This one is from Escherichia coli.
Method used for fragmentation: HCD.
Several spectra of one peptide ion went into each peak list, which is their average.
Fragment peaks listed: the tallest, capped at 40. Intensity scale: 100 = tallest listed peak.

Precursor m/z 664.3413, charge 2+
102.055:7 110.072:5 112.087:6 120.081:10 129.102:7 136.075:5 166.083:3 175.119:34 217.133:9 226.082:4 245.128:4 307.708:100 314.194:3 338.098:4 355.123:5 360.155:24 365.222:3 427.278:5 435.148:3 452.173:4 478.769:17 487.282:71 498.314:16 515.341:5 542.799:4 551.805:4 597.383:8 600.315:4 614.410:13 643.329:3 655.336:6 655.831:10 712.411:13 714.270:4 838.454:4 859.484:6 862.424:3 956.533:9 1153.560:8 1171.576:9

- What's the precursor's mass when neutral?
  In daltons, 1326.668, from (m/z − 1.00728) × 2.

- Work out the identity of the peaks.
  y1 +R 175.119
y4 +ALR 515.341
y5 +V 614.410
y5++ 307.708
y6++ +D 365.222
y8++ +PF 487.282
y9++ +E 551.805
b2 +E(pyro)N 226.082
b3 +E 355.123
b4 +P 452.173
b6 +FD 714.270
b10 1153.560
y2-NH3 314.194
y3-NH3 427.278
y4-NH3 498.314
y5-NH3 597.383
y6-NH3 712.411
y7-NH3 859.484
y8-NH3 956.533
y8-NH3++ 478.769
y9-H2O++ 542.799
y10-NH3++ 600.315
b3-NH3 338.098
b4-NH3 435.148
parent-H2O++ 655.336
parent-NH3++ 655.831
int. PF-CO 217.133
int. PF 245.128
int. PFD 360.155
immonium E 102.055
immonium R-NH3 112.087
immonium F 120.081

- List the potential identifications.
  E(pyro)NEPFDVALRR [almost certain, 99%]

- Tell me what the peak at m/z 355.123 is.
  At m/z 355.123: b3, corresponding to the first 3 residues (ENE), charge 1+.